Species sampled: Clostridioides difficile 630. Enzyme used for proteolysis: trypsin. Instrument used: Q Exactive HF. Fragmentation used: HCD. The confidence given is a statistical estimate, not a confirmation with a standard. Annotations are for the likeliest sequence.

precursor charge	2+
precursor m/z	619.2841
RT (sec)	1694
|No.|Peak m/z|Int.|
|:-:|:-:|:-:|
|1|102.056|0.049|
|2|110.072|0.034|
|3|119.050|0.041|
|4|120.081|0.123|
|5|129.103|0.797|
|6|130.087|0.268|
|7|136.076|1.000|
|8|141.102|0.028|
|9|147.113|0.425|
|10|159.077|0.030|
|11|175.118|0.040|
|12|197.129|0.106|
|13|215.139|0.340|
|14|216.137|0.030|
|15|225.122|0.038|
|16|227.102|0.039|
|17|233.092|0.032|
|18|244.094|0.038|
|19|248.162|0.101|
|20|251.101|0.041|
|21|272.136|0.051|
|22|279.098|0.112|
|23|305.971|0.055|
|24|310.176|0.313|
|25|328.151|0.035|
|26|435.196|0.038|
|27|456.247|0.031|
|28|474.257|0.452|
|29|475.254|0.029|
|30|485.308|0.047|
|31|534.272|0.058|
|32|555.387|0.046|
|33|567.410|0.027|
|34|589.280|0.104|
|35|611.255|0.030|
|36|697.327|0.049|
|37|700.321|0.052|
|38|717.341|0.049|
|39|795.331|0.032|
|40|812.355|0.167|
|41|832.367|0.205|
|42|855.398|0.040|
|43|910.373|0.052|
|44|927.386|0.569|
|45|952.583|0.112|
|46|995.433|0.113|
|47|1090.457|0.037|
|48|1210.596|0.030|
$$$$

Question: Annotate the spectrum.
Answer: 147.113: y1 +K; 248.162: y2 +T; 474.257: y4 +PE; 589.280: y5 +D; 717.341: y6 +Q; 832.367: y7 +D; 995.433: y8 +Y; 129.103: y1-18; 130.087: y1-17; 456.247: y4-18; 700.321: y6-17; 225.122: b2-18; 102.056: a1; 215.139: a2; 227.102: internal PE; 244.094: internal DQ; 251.101: internal YD-28; 279.098: internal YD; 328.151: internal PET; 136.076: Imm-Y

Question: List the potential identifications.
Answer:
- ELYDQDPETK [confident]

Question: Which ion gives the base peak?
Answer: mz=136.076; ion=Imm-Y; description=the immonium ion of tyrosine

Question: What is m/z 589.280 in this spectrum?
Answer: The identity of the m/z 589.280 peak is y5: the last 5 residues (DPETK), charge 1+.

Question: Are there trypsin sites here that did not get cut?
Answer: Zero missed sites.